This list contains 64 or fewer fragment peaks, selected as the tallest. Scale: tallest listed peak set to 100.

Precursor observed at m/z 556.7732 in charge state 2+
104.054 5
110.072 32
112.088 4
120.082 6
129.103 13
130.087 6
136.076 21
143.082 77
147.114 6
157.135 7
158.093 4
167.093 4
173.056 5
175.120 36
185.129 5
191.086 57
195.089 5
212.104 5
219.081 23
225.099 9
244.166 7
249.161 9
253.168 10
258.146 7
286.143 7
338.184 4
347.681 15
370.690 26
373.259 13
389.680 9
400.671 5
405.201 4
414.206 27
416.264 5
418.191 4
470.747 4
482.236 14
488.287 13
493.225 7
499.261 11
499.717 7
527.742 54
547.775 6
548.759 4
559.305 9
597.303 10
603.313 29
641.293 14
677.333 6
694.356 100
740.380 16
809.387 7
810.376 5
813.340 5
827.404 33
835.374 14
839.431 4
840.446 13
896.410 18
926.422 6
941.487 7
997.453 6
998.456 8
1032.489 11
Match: DGLSHDDVVR (confident)
PTMs: none | Chemical formula: C45H73N15O18 | Bonds covered: 8 of 9 | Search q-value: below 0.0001 | From protein: Hmx1p (HMX1, Q5AB97) | Residues: 180-189 | Species: Candida albicans
Interpreted peaks:
175.12  y1
373.26  y3
488.29  y4
603.31  y5
740.38  y6
370.69  y6 2+
827.40  y7
414.21  y7 2+
470.75  y8 2+
499.26  y9 2+
173.06  b2
286.14  b3
158.09  y1-NH3
809.39  y7-H2O
810.38  y7-NH3
405.20  y7-H2O 2+
258.15  a3
547.78  precursor-H2O 2+
338.18  internal-LSH
110.07  Imm-H
112.09  Imm-R-NH3

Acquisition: The specimen is from Candida albicans. Experimental condition: material: isolated mitochondria; extract: FASP trypsin digest. The sample was digested using trypsin. Which instrument and fragmentation? LTQ Orbitrap Elite and HCD.